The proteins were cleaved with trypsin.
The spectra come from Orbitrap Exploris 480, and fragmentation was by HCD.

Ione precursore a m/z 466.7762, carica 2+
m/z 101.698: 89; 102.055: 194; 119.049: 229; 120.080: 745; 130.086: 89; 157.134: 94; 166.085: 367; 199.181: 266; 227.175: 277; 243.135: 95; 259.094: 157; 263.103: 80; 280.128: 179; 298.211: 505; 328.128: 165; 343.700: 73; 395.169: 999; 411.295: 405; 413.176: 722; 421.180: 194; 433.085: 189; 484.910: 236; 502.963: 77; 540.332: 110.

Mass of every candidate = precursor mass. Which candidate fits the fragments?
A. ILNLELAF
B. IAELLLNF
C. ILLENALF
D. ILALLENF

Option D. Count of matched b and y ions: 2 for A, 3 for B, 2 for C and 5 for D.

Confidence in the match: secure
Marked peaks: 102.055 = Imm-E; 120.080 = Imm-F; 166.085 = y1; 199.181 = a2; 227.175 = b2; 243.135 = int(LE); 263.103 = y2-NH3; 280.128 = y2; 298.211 = b3; 411.295 = b4